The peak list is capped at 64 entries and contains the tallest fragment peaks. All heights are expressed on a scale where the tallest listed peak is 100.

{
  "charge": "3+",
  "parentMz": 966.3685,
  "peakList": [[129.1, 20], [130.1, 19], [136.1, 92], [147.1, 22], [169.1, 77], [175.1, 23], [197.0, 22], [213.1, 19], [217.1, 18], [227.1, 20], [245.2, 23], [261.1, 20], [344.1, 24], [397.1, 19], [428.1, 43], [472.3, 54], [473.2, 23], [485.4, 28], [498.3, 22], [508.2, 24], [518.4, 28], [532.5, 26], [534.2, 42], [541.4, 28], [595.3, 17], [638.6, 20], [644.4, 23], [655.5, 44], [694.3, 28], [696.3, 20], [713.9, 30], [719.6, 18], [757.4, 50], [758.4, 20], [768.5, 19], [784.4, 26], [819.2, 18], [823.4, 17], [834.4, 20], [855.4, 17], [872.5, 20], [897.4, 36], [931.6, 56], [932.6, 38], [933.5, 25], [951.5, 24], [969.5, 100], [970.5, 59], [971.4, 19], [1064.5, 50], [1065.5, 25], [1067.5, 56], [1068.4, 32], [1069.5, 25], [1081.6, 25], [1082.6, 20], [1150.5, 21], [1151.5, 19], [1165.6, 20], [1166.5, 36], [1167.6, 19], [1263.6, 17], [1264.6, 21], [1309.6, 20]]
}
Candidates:
1) DENERAS(ph)LS(ph)PMDEPVPDSES(ph)PVEK (95%)
Mods: phosphorylation on S7, phosphorylation on S9 and phosphorylation on S20; Formula: C109H176N29O55P3S; Backbone bonds with an ion: 10 of 23; Observed mass: 2896.084 Da
Matched peaks: 969.5 (y9-H3PO4) | 1067.5 (y9) | 472.3 (y4) | 757.4 (y7-H3PO4) | 1064.5 (b9-H3PO4) | 534.2 (y9++) | 1166.5 (y10) | 897.4 (b8-H3PO4) | 1068.4 (y9 isotope) | 541.4 (y5-H3PO4) | 784.4 (b7-H3PO4) | 644.4 (b5) | 473.2 (y4 isotope) | 245.2 (b2) | 147.1 (y1) | 498.3 (b8++) | 227.1 (b2-H2O) | 758.4 (y7-H3PO4 isotope) | 872.5 (y8-H3PO4) | 1165.6 (y11-H3PO4) | 129.1 (y1-H2O) | 768.5 (y6) | 1167.6 (y10 isotope) | 217.1 (a2) | 1263.6 (y11) | 855.4 (y7)

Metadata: Sample: Mus musculus. MS instrument: Orbitrap Fusion Lumos. Fragment m/z values are accurate only to about 0.5.